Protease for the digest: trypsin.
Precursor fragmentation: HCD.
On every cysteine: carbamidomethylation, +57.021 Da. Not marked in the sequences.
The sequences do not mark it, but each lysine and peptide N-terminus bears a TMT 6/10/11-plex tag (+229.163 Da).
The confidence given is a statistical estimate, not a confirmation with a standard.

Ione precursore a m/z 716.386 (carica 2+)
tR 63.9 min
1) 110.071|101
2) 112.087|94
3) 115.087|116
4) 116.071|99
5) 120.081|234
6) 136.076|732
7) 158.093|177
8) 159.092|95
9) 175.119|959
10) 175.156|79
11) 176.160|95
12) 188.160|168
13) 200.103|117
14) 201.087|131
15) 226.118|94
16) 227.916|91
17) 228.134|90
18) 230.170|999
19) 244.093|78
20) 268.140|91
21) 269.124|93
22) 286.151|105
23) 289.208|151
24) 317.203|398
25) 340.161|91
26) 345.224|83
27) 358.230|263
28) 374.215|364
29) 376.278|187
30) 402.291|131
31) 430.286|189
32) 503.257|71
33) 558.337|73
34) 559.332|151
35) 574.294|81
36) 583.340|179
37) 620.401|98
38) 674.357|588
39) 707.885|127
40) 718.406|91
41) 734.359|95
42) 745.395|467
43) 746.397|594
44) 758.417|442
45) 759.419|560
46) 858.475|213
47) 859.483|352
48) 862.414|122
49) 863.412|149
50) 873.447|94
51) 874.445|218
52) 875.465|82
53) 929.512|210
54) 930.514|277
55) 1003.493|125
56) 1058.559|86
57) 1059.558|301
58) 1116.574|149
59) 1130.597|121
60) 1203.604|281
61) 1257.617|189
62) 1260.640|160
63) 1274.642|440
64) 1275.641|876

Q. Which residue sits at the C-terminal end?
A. The residue is arginine (R).

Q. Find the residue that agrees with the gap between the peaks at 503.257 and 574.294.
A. The gap amounts to 71.037; the matching residue is alanine (A) at residue mass 71.037.

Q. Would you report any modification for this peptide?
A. Negative.

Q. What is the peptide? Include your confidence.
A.
1. SLEDALAEAQR - 99%

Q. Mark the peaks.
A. y1 at 175.119 | y3 at 374.215 | y4 at 503.257 | y5 at 574.294 | y7 at 758.417 | y8 at 873.447 | b1 at 317.203 | b2 at 430.286 | b3 at 559.332 | b4 at 674.357 | b5 at 745.395 | b6 at 858.475 | b7 at 929.512 | b8 at 1058.559 | y1-NH3 at 158.093 | y2-NH3 at 286.151 | a1 at 289.208 | a2 at 402.291 | Imm-R-NH3 at 112.087 | tag ion at 230.170